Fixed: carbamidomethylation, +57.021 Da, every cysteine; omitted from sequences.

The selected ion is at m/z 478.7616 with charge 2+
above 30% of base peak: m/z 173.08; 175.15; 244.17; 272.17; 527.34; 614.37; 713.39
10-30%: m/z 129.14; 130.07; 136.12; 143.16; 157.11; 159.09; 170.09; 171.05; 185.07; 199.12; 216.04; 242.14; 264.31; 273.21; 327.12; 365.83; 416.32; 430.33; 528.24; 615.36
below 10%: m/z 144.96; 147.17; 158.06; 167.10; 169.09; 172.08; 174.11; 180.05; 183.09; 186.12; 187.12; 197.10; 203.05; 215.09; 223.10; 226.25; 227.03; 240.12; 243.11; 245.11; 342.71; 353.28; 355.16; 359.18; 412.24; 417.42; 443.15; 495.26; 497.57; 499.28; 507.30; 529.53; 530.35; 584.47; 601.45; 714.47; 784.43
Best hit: DGAVSPAALR (99%)
PTMs: none | Elemental formula: C40H69N13O14 | Calculated mass: 955.5087 Da | Intensity explained: 50% | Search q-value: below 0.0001 | Neutral mass: 955.509 Da
Ion assignments: y6+ = 614.37 | b2+ = 173.08 | b3+ = 244.17 | y5+ = 527.34 | y7+ = 713.39 | y1+ = 175.15 | y6+ iso1 = 615.36 | y1-H2O+ = 157.11 | y5++ = 264.31 | y5+ iso1 = 528.24 | a3+ = 216.04 | y4+ = 430.33 | y7+ iso1 = 714.47 | y3+ = 359.18 | a6+ = 499.28 | b3-H2O+ = 226.25 | y8+ = 784.43

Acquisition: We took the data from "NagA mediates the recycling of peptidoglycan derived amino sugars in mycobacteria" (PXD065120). organism=Mycolicibacterium smegmatis. Experimental condition: material: whole cells; medium: Middlebrook 7H9; time: mid-exponential phase (OD600 0.8); genotype: nagA deletion mutant. The protein sample was treated with trypsin for digestion. Acquisition instrument: Orbitrap Fusion. MS2 resolution: low (0.5 m/z tolerance).